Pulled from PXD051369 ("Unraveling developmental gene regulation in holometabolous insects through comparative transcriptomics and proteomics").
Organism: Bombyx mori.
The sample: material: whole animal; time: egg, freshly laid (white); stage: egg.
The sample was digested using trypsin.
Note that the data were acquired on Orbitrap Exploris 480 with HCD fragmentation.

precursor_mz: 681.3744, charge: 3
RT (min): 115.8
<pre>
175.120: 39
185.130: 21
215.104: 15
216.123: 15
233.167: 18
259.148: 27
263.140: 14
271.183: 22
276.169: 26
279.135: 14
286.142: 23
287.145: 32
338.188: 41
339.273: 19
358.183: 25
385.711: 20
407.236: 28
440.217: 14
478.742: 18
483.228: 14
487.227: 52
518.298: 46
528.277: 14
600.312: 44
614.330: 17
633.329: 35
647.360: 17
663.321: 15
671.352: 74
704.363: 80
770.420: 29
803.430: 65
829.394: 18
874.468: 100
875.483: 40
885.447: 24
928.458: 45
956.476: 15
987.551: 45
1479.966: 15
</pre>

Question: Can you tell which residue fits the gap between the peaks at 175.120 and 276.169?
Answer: Gap 101.049: threonine (T), residue mass 101.048.

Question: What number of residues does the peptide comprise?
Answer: The peptide is 19 residues long.

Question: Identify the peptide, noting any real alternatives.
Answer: [Delta:H(2)C(2)]-LM[Oxidation]AEIAVDAVLAVADLETR
Confidence: fairly high

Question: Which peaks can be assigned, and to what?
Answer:
* 175.12 = y1
* 276.17 = y2
* 518.30 = y4
* 633.33 = y5
* 704.36 = y6
* 803.43 = y7
* 874.47 = y8
* 987.55 = y9
* 287.15 = b2
* 358.18 = b3
* 487.23 = b4
* 600.31 = b5
* 671.35 = b6
* 770.42 = b7
* 885.45 = b8
* 956.48 = b9
* 259.15 = a2
* 185.13 = int(IA)
* 215.10 = int(VD)
* 286.14 = int(AVD)

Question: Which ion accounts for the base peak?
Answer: It is y8 at m/z 874.468: the last 8 residues (AVADLETR), charge 1+.